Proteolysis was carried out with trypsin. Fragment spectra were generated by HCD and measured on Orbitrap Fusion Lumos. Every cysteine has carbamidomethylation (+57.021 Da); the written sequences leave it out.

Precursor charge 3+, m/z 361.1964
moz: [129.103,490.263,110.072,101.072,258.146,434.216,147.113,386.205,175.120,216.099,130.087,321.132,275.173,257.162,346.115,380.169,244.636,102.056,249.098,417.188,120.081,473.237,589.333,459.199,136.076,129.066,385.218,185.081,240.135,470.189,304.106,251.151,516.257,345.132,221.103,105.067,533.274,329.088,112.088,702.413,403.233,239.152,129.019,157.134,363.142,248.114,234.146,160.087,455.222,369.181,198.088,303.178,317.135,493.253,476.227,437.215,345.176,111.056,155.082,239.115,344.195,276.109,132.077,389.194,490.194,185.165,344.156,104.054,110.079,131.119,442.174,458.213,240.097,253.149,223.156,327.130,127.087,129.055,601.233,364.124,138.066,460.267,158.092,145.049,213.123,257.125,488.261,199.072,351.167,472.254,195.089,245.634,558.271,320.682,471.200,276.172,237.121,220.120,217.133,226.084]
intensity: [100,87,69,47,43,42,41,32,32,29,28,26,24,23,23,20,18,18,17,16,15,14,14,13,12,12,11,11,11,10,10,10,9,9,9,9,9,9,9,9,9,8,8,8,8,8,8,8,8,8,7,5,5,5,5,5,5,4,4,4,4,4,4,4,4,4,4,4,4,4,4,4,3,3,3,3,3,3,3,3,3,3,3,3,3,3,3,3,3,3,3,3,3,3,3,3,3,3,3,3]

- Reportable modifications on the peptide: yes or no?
  Negative.

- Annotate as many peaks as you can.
  147.113 y1 | 275.173 y2 | 403.233 y3 | 490.263 y4 | 245.634 y4++ | 589.333 y5 | 702.413 y6 | 380.169 b3 | 493.253 b4 | 129.103 y1-H2O | 130.087 y1-NH3 | 257.162 y2-H2O | 258.146 y2-NH3 | 385.218 y3-H2O | 386.205 y3-NH3 | 472.254 y4-H2O | 473.237 y4-NH3 | 237.121 y4-NH3++ | 226.084 b2-NH3 | 363.142 b3-NH3 | 476.227 b4-NH3 | 344.156 int SQQ | 101.072 Imm-Q | 110.072 Imm-H

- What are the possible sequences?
  1. NQHLVSQQK (99%)

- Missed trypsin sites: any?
  It has none.